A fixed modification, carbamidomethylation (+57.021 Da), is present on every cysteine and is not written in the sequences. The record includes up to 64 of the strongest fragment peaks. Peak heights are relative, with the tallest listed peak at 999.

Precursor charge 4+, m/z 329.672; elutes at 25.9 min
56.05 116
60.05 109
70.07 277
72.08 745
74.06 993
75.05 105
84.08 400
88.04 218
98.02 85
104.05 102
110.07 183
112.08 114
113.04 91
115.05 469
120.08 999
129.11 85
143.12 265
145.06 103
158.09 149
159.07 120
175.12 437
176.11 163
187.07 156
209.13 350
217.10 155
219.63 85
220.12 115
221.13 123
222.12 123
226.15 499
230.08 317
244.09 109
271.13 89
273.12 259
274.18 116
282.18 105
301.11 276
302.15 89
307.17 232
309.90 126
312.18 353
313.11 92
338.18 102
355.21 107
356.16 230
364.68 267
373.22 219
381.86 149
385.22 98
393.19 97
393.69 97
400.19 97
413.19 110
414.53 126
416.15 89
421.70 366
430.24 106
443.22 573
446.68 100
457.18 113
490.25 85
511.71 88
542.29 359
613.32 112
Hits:
1) KPFTGGDAVMHR (high)
Mods: none
Formula: C57H90N18O16S
Calculated mass: 1314.6503 Da
Bonds covered: 10 of 11
From protein: Extracellular solute-binding protein (rbsB-2, I3R826)
Position in protein: 326-337
What each peak is: [(70.07, "imm P"), (72.08, "imm V"), (74.06, "imm T"), (84.08, "imm K-NH3"), (88.04, "imm D"), (104.05, "imm M"), (110.07, "imm H"), (115.05, "int GG"), (120.08, "imm F"), (158.09, "y1-NH3"), (159.07, "int TG"), (175.12, "y1"), (187.07, "int DA"), (209.13, "b2-NH3"), (222.12, "y3++"), (226.15, "b2"), (230.08, "int GGD"), (301.11, "int GGDA"), (302.15, "int AVM"), (307.17, "y5++"), (312.18, "y2"), (355.21, "b3-H2O"), (356.16, "y6-NH3++"), (364.68, "y6++"), (373.22, "b3"), (393.19, "y7++"), (393.69, "y7++ M+1"), (421.70, "y8++"), (443.22, "y3"), (542.29, "y4"), (613.32, "y5")]

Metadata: Species sampled: Haloferax mediterranei ATCC 33500. Experimental condition: strain: R-4 (ATCC 33500); material: membrane fraction (detergent micelles); genotype: wild type; treatment: anaerobic with 50 mM nitrate (denitrifying); time: 6 days anaerobic incubation; medium: 20% salt water with 0.5% yeast extract; extract: Triton X-100 solubilised membrane proteins; method: reversed-phase peptide LC, positive ESI QTOF, Auto MS/MS. The protein sample was treated with trypsin for digestion. The experiment used CID for fragmentation.